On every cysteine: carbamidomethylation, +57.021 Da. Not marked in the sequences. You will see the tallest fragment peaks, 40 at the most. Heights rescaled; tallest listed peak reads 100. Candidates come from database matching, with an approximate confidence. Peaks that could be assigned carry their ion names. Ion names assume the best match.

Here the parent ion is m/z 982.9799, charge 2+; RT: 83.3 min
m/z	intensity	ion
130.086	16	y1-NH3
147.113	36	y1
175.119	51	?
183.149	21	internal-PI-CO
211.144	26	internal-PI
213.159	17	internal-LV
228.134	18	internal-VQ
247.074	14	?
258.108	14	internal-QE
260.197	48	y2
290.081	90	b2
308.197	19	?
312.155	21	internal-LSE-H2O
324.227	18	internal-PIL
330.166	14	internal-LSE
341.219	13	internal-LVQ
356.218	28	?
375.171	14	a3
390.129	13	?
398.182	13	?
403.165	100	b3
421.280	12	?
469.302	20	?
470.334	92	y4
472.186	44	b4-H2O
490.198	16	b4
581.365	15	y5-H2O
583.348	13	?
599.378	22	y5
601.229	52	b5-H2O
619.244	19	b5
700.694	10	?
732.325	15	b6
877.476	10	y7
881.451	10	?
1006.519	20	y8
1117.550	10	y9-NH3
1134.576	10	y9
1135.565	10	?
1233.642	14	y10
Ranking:
- (+43.01)-DMLSELVQEYDEPILK - 99%
Modifications: carbamylation on the N-terminus; Cleavages seen: 12 of 15; Protein match: Nucleosome assembly protein 1-like 4 (NAP1L4, Q99733); Species: Homo sapiens; Order taken from the database: D1-M2, Y10-D11, P13-I14

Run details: Sample source (organism): Homo sapiens. Conditions of this sample: clinical group: histologically normal; time: adult; material: monocytes; extract: basic reversed-phase peptide fractionation; method: basic reversed-phase fractionation, LTQ Orbitrap Elite; fraction: 07. Note that fragmentation was by HCD.